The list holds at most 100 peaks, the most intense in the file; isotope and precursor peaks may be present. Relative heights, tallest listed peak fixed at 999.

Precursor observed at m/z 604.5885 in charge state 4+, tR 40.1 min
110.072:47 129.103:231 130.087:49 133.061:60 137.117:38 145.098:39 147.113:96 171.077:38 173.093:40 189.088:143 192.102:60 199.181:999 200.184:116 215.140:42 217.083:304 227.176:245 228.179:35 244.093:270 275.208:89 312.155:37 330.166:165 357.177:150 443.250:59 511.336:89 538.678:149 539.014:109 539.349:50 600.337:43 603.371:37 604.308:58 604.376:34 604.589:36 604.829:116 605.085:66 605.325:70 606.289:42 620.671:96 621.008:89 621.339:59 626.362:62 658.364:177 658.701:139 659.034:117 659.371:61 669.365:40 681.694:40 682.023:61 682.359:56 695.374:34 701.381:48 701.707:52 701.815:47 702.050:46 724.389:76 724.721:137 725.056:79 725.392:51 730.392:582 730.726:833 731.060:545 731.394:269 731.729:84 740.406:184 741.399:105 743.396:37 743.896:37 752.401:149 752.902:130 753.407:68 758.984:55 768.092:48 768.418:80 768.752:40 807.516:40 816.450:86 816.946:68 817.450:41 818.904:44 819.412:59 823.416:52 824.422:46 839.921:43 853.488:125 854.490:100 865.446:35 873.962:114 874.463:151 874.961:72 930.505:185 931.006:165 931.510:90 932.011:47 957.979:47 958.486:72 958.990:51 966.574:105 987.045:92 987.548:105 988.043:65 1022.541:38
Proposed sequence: LISEILDKPHEASKLDDHVKK (prob. 99%)
Modified residues: none | Monoisotopic mass: 2414.3169 Da | Precursor error: +3.3 ppm | Matched intensity: 68% | Neutral mass: 2414.325 Da | Order not shown by the fragments: P9-D16, H18-V19
Fragment annotation: 110.07 Imm-H, 129.10 y1-18, 130.09 y1-17, 147.11 y1, 189.09 int(SE-28), 199.18 a2, 200.18 a2 iso1, 217.08 int(SE), 227.18 b2, 228.18 b2 iso1, 275.21 y2, 312.16 int(ISE-18), 330.17 int(ISE), 443.25 b4, 511.34 y4, 600.34 p-17^4, 604.59 p^4, 620.67 y16^3, 621.01 y16^3 iso1, 621.34 y16^3 iso2, 626.36 y5, 658.36 y17^3, 658.70 y17^3 iso1, 659.03 y17^3 iso2, 659.37 y17^3 iso3, 701.38 y18^3, 730.39 y19^3, 730.73 y19^3 iso1, 731.06 y19^3 iso2, 731.39 y19^3 iso3, 743.40 y13-18^2, 743.90 y13-18^2 iso1, 752.40 y13^2, 752.90 y13^2 iso1, 753.41 y13^2 iso2, 768.09 y20^3, 816.45 y14^2, 816.95 y14^2 iso1, 817.45 y14^2 iso2, 865.45 y15-17^2, 873.96 y15^2, 874.46 y15^2 iso1, 874.96 y15^2 iso2, 930.51 y16^2, 931.01 y16^2 iso1, 931.51 y16^2 iso2, 932.01 y16^2 iso3, 987.05 y17^2, 987.55 y17^2 iso1, 988.04 y17^2 iso2

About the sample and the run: The origin of the sample is Homo sapiens. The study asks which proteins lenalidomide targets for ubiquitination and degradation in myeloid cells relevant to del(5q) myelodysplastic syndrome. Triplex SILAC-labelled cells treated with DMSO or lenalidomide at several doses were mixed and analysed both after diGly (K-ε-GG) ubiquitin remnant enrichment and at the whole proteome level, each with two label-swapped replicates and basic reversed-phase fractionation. Recorded for this sample: extract: whole proteome; method: triplex SILAC (light/medium/heavy), basic reversed-phase fractionation, Q Exactive; silac mix: light DMSO, medium lenalidomide 1 uM, heavy lenalidomide 10 uM; fraction: 12. The proteins underwent trypsin digestion. Ion dissociation was performed by HCD.